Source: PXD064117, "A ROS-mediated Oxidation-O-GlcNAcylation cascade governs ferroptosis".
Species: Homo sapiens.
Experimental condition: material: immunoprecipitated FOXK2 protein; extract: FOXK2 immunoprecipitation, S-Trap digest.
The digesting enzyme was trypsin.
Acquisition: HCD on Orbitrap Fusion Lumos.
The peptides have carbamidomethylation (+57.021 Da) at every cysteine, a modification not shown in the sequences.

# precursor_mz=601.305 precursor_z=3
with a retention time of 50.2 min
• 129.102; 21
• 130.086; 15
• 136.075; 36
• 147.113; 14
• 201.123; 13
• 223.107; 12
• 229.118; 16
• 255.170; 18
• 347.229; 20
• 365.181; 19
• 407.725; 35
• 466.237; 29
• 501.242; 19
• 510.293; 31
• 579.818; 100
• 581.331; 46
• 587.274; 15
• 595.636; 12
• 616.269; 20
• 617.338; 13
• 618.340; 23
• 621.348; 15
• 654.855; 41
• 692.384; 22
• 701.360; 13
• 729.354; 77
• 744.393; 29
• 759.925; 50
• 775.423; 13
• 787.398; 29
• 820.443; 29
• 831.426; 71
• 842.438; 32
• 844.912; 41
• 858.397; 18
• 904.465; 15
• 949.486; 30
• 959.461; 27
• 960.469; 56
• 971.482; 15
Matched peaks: 147.11 (y1), 347.23 (y3), 510.29 (y4), 581.33 (y5), 744.39 (y6), 831.43 (y7), 960.47 (y8), 787.40 (y13++), 844.91 (y14++), 229.12 (b2), 729.35 (b6), 365.18 (b6++), 842.44 (b7), 971.48 (b8), 129.10 (y1-H2O), 130.09 (y1-NH3), 201.12 (a2), 701.36 (a6), 501.24 (internal TRNE), 136.08 (Imm-Y)
Assignment: IDTRNELESYAYSLK
Estimated probability: 99%
Runners-up: none close
Mods: none
Theoretical neutral mass: 1800.8894 Da
Intensity explained: 53%
Organism: Homo sapiens
Precursor neutral mass: 1800.893 Da
Order not fixed by the main ion series: T3-E6, S13-L14